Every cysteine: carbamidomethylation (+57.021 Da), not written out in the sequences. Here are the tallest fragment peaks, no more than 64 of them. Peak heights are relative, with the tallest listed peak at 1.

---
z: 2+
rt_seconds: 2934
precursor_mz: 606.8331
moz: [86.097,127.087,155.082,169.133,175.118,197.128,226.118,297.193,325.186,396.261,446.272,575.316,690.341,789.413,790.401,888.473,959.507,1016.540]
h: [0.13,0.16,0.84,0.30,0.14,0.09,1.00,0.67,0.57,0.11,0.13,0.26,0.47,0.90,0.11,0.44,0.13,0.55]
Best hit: VPGAVVDETGLR
Match confidence: almost certain, 99%
PTMs: none; Elemental formula: C52H89N15O18; Monoisotopic mass: 1211.6510 Da; Bond coverage: 8 of 11; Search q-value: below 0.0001
Labelled peaks: 86.10 (immonium L/I), 127.09 (int. PG-28), 155.08 (int. PG), 169.13 (a2), 175.12 (y1), 197.13 (b2), 226.12 (int. PGA), 297.19 (a4), 325.19 (b4), 446.27 (y4), 575.32 (y5), 690.34 (y6), 789.41 (y7), 888.47 (y8), 959.51 (y9), 1016.54 (y10)

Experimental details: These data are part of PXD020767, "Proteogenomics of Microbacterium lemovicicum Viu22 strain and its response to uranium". In terms of species, the sample is from Microbacterium sp. LEw-1055. Recorded for this sample: strain: Viu22. The digesting enzyme was trypsin. Spectra from Q Exactive HF.